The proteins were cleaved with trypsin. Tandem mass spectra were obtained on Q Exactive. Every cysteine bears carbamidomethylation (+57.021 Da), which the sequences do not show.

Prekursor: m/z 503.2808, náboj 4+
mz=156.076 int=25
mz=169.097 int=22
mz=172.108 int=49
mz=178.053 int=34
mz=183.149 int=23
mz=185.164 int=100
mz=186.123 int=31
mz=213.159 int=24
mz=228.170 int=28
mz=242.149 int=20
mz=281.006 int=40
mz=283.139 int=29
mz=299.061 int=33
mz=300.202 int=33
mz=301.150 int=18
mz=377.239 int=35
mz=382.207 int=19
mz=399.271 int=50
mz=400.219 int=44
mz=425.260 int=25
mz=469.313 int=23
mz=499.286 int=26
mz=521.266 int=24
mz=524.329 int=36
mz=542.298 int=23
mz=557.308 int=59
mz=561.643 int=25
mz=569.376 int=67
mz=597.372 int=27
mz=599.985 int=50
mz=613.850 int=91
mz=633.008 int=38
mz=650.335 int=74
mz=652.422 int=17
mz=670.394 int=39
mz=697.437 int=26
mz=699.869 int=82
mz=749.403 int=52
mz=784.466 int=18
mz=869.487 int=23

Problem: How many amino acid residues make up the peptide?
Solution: Length: 18 residues.

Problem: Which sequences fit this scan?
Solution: IVDGKVVSETNDTKVLRH
Confidence in the match: 99%
Could also be: none

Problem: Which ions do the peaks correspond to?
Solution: 185.164 [a2], 699.869 [y12^2], 650.335 [y11^2], 749.403 [y13^2], 599.985 [y16^3], 400.219 [internal VDGK], 633.008 [y17^3], 524.329 [y4], 377.239 [y6^2], 186.123 [internal GK], 228.170 [internal KV], 425.260 [y3], 156.076 [y1], 561.643 [y15^3], 213.159 [b2], 542.298 [y9^2], 301.150 [internal DGK], 652.422 [y5]

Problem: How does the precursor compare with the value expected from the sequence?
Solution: Theoretical m/z = 503.2799, thus error = +1.8 ppm.

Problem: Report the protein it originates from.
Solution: Keratin, type I cytoskeletal 18 (KRT18, P05783, Homo sapiens), residues 413 to 430.